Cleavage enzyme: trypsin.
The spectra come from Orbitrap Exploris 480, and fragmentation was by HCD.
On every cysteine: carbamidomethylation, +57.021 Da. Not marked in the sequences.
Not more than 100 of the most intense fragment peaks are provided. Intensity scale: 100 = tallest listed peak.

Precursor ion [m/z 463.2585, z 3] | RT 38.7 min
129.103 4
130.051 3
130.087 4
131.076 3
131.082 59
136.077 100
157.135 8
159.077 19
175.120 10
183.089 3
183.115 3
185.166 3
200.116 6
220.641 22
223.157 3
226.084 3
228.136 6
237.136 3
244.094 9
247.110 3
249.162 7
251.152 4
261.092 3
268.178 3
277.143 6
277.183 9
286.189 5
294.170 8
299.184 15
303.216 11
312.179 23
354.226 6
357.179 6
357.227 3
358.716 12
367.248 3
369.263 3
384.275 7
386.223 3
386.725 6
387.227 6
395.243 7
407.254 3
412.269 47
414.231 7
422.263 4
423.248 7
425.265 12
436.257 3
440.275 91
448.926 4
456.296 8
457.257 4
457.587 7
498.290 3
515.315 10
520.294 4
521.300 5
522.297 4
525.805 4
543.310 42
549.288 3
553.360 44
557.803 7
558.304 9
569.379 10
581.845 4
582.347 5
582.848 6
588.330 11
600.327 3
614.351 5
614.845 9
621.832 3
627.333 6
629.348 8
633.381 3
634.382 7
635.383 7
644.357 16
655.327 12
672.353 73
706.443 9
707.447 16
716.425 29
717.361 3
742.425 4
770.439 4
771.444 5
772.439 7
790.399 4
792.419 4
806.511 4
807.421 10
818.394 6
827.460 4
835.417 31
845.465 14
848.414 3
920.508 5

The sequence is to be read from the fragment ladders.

Neutral mass 1386.754 Da (precursor m/z 463.2585, 3+).

y series, C-terminal end first, starting from the mass of water plus a proton (19.018):
y2 303.216: +284.198 = a gap that could be K + R
y3 440.275: +137.059 = H
y4 553.360: +113.085 = L/I
y5 716.425: +163.065 = Y
y6 845.465: +129.040 = E
What remains between the final y ion and the whole peptide (MH+)? 542.30 = unidentified residues

The b-ion series, read from the N-terminus, with a start of 1.007 (one proton):
b? 200.116: +199.109 = a gap that could be A + Q
b? 299.184: +99.068 = V
b? 412.269: +113.085 = L/I
b? 543.310: +131.041 = M
b? 672.353: +129.043 = E
b? 835.417: +163.064 = Y

Together the steps give (199.109 Da)VLMEYLH(284.198 Da), with each open stretch written as its mass. L = Leu or Ile.

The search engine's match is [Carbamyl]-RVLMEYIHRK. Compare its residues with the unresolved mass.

199.109 Da is [Carbamyl]-R, whose residues add up to 199.107.
284.198 Da is RK, whose residues add up to 284.196.
Calculated mass 1386.755 Da; observed 1386.754 Da.

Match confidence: 0.85
Labelled peaks: y1-18 at 129.103; y1-17 at 130.087; immonium Y at 136.077; b1 at 200.116; y3(2+) at 220.641; int IH-28 at 223.157; int IH at 251.152; int ME at 261.092; y4(2+) at 277.183; y2-17 at 286.189; int HR at 294.170; b2 at 299.184; y2 at 303.216; y5(2+) at 358.716; a3 at 384.275; b3-17 at 395.243; int IHR at 407.254; b3 at 412.269; y6-18(2+) at 414.231; y3-18 at 422.263; y3-17 at 423.248; y3 at 440.275; parent-18(3+) at 457.257; parent-17(3+) at 457.587; a4 at 515.315; b4 at 543.310; y4 at 553.360; a5 at 644.357; b5-17 at 655.327; b5 at 672.353; y5 at 716.425; a6 at 807.421; b6-17 at 818.394; y6-18 at 827.460; b6 at 835.417; y6 at 845.465